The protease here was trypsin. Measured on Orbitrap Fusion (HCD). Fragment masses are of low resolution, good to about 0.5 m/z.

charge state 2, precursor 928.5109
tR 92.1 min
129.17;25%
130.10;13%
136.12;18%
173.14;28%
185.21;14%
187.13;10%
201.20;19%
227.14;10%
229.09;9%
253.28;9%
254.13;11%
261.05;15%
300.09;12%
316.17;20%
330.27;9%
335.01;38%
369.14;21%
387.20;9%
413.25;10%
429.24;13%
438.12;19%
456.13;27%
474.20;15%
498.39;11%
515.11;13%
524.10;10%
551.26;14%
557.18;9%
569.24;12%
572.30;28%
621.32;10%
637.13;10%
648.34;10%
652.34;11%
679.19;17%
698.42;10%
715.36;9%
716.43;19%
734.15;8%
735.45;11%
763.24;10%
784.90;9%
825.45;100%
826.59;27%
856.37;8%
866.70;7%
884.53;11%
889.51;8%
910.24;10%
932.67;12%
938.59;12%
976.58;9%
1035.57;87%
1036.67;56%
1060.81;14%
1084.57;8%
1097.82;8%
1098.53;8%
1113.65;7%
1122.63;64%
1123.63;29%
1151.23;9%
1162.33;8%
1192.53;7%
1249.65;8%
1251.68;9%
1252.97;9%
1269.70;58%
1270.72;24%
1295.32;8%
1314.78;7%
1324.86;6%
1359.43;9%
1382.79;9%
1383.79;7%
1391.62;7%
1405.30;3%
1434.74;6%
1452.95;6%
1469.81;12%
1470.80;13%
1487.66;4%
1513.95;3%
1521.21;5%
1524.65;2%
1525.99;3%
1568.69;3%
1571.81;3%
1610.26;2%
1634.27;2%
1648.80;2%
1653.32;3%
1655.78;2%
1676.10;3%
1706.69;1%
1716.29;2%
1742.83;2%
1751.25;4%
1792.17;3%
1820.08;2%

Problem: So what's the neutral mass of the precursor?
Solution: The neutral mass is 1855.007 Da, from (m/z − 1.00728) × 2.

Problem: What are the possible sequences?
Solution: SLDASLFSPLPGVGPTAVK, 99%

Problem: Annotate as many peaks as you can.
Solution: 129.17 [y1-18] | 173.14 [a2] | 201.20 [b2] | 229.09 [y2-17] | 300.09 [y3-17] | 316.17 [b3] | 369.14 [b4-18] | 387.20 [b4] | 413.25 [y9(2+)] | 456.13 [b5-18] | 474.20 [b5] | 569.24 [b6-18] | 572.30 [y6] | 716.43 [b7-18] | 735.45 [y15(2+)] | 825.45 [y9] | 826.59 [y9+i] | 938.59 [y10] | 1035.57 [y11] | 1036.67 [y11+i] | 1122.63 [y12] | 1123.63 [y12+i] | 1251.68 [y13-18] | 1269.70 [y13] | 1270.72 [y13+i] | 1382.79 [y14] | 1383.79 [y14+i] | 1469.81 [y15] | 1470.80 [y15+i] | 1655.78 [y17]